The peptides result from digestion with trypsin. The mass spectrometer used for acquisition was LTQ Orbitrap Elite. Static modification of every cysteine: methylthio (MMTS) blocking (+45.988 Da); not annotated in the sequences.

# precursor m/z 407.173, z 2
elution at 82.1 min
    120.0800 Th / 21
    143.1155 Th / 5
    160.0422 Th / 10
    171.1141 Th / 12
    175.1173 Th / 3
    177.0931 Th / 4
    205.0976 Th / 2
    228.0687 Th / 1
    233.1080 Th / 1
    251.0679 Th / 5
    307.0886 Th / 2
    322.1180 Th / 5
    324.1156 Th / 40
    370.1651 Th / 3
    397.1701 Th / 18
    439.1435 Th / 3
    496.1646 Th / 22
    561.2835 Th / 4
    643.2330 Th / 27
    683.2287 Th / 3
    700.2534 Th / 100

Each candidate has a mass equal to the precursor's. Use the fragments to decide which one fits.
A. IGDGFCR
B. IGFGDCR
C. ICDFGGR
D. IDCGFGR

Option B, IGFGDCR. Looking at matched b and y ions, we get 6 for A, 8 for B, 2 for C and 2 for D.

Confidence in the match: confident
Ion assignments:
175.1173 y1 +R
324.1156 y2 +C
439.1435 y3 +D
496.1646 y4 +G
643.2330 y5 +F
322.1180 y5²⁺
700.2534 y6 +G
171.1141 b2 +IG
307.0886 y2-NH3
683.2287 y6-NH3
143.1155 a2
205.0976 internal GF
120.0800 imm F